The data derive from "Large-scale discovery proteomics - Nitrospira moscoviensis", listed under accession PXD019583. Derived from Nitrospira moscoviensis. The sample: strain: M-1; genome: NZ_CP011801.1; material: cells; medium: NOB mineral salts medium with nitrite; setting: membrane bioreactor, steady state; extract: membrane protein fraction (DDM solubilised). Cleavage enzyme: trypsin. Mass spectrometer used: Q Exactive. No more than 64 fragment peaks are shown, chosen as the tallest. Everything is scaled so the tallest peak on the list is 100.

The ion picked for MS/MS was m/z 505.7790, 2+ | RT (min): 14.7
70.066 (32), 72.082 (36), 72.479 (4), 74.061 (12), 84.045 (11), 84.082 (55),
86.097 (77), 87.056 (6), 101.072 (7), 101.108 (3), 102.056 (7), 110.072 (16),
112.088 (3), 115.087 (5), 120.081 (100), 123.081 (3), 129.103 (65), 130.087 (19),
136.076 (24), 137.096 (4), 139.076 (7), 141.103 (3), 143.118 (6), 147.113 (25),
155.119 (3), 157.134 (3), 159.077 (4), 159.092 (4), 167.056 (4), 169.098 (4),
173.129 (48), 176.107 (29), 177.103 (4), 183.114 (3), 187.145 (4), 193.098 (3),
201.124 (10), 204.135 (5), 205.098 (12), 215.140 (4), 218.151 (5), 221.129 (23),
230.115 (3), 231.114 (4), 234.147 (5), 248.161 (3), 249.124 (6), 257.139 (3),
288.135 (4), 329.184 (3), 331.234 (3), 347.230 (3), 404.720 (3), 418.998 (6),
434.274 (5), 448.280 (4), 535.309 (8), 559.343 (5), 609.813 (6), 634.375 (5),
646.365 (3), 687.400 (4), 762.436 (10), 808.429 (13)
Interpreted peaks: 147.113 [y1+ +K] | 347.230 [y3+ +SL] | 535.309 [y5+ +TS] | 634.375 [y6+ +V] | 762.436 [y8+ +GA] | 249.124 [b2+ +FT] | 129.103 [y1-H2O+] | 130.087 [y1-NH3+] | 687.400 [y7-H2O+] | 231.114 [b2-H2O+] | 288.135 [b3-H2O+] | 221.129 [a2+] | 159.077 [internal TG] | 173.129 [internal VT-CO] | 183.114 [internal VT-H2O] | 201.124 [internal VT] | 230.115 [internal TGA] | 329.184 [internal TGAV] | 72.082 [imm. V] | 74.061 [imm. T] | 84.082 [imm. K-NH3] | 86.097 [imm. L/I] | 101.108 [imm. K] | 120.081 [imm. F]
Best hit: FTGAVTSSLK (prob. 65%); something unlisted (prob. 35%)
Neutral mass: 1009.543 Da